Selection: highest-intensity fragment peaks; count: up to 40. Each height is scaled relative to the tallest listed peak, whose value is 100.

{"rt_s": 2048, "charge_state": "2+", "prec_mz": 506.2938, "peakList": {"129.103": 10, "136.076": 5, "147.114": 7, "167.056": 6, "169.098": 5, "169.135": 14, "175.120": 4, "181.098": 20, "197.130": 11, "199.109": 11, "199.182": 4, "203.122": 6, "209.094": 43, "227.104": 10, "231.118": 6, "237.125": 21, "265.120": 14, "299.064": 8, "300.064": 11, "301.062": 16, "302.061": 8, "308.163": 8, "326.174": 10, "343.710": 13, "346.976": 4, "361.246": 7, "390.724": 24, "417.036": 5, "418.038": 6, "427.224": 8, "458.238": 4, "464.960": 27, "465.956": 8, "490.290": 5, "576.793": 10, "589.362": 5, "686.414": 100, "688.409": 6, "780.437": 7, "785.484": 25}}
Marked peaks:
129.103 → y1-H2O+
147.114 → y1+
169.135 → int(PV-CO)
197.130 → int(PV)
199.109 → a2+
209.094 → b2-H2O+
227.104 → b2+
308.163 → b3-H2O+
326.174 → b3+
343.710 → y6++
361.246 → y3+
427.224 → int(PVET)
490.290 → y4+
589.362 → y5+
686.414 → y6+
785.484 → y7+
Call: (+42.01)-SPVPVETLK [almost certain]
PTMs: acetylation on the N-terminus
Monoisotopic mass: 1010.5648 Da
Precursor error: +8.1 ppm
Matched intensity: 55%
Neutral mass: 1010.573 Da
Order not fixed by the main ion series: S1-P2, T7-L8

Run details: Source organism: Homo sapiens. The sample was digested using trypsin. Fragmentation = HCD.